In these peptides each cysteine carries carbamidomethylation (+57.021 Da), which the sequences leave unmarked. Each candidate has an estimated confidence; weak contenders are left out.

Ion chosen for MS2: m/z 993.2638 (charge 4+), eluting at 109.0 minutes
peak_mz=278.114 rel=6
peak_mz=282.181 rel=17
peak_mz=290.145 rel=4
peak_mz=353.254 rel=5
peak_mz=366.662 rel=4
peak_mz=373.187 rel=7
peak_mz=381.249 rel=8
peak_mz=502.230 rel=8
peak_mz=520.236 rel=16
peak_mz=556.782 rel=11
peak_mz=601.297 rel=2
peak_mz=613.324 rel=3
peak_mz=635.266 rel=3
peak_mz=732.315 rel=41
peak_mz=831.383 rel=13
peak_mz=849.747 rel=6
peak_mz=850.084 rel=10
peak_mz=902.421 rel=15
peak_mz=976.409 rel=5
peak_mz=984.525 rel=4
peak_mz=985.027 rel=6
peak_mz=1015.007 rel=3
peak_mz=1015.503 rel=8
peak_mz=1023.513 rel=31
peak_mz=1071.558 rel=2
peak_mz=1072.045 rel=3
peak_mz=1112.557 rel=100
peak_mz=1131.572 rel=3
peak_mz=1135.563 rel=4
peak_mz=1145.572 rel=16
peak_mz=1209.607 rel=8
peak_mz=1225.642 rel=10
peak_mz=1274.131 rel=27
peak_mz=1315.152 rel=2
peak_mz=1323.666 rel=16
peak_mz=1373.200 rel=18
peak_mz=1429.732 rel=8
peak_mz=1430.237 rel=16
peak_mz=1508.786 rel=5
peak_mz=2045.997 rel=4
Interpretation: NYSSWSLRPYLALAHTGQPFQEVVIPLAVPDTEDR - 90%
Precursor error: +5.0 ppm
Cleavages seen: 16 of 34
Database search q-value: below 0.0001
Protein's organism: Myxococcus xanthus
Observed mass: 3969.026 Da
Order not shown by the fragments: N1-Y2, S3-Q18, T32-E33, D34-R35
Annotation: 290.145 [y2] | 520.236 [y4] | 635.266 [y5] | 732.315 [y6] | 366.662 [y6++] | 831.383 [y7] | 902.421 [y8] | 1015.503 [y9] | 1112.557 [y10] | 556.782 [y10++] | 1225.642 [y11] | 613.324 [y11++] | 278.114 [b2] | 2045.997 [b18] | 1023.513 [b18++] | 1072.045 [b19++] | 1145.572 [b20++] | 1209.607 [b21++] | 1274.131 [b22++] | 849.747 [b22+++] | 1323.666 [b23++] | 1373.200 [b24++] | 1429.732 [b25++] | 502.230 [y4-H2O] | 1015.007 [b18-NH3++] | 1315.152 [b23-NH3++] | 282.181 [PLA internal] | 373.187 [QPF internal] | 381.249 [PLAV internal] | 601.297 [PFQEV internal] | 850.084 [b22+++ iso1] | 1430.237 [b25++ iso1]

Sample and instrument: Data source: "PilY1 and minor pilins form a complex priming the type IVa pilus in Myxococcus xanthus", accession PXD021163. The origin of the sample is Myxococcus xanthus DK 1622. Conditions of this sample: strain: DK1622 derivative. Protease used: trypsin. Instrument for these spectra: Q Exactive.